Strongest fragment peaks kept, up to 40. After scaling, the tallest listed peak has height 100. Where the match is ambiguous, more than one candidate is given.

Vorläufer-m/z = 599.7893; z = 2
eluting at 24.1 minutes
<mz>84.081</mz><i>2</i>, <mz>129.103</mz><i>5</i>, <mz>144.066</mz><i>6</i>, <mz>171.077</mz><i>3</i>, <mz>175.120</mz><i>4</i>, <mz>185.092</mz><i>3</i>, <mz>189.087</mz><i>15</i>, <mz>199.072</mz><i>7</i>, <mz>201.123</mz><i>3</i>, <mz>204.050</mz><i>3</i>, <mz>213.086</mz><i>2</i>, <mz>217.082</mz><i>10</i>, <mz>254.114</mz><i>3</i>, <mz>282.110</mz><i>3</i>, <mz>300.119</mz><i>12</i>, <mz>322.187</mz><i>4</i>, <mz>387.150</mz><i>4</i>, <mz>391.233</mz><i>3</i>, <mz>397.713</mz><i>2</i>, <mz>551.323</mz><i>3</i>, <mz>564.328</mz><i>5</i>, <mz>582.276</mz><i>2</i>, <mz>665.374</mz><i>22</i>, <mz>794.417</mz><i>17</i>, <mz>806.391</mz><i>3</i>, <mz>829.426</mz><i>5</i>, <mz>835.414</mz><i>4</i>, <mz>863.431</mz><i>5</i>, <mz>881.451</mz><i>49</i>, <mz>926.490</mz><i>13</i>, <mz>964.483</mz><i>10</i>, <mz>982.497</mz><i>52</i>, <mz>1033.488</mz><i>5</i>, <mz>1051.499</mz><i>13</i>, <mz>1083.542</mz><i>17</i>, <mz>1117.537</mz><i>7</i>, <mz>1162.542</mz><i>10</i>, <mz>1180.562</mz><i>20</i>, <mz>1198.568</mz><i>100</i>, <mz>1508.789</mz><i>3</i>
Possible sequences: {"DTTSETNKRF": 0.99}
Monoisotopic mass: 1197.5626 Da; Precursor error: +1.2 ppm; Intensity explained: 74%; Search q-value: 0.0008; Source protein: Phosphoprotein associated with glycosphingolipid-enriched microdomains 1 (PAG1, Q9NWQ8); Position in protein: 285-294; Organism: Homo sapiens; Precursor neutral mass: 1197.564 Da
Ions assigned: 84.081 is imm K-NH3, 189.087 is a2+, 199.072 is b2-H2O+, 217.082 is b2+, 300.119 is b3-H2O+, 322.187 is y2+, 387.150 is b4-H2O+, 397.713 is y6++, 564.328 is y4+, 665.374 is y5+, 794.417 is y6+, 863.431 is y7-H2O+, 881.451 is y7+, 964.483 is y8-H2O+, 982.497 is y8+, 1033.488 is b9+, 1083.542 is y9+, 1198.568 is precursor+

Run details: Material from Homo sapiens was analysed. Was there a digestion step? No, the peptides were measured without protease treatment. The peptides were measured on orbitrap.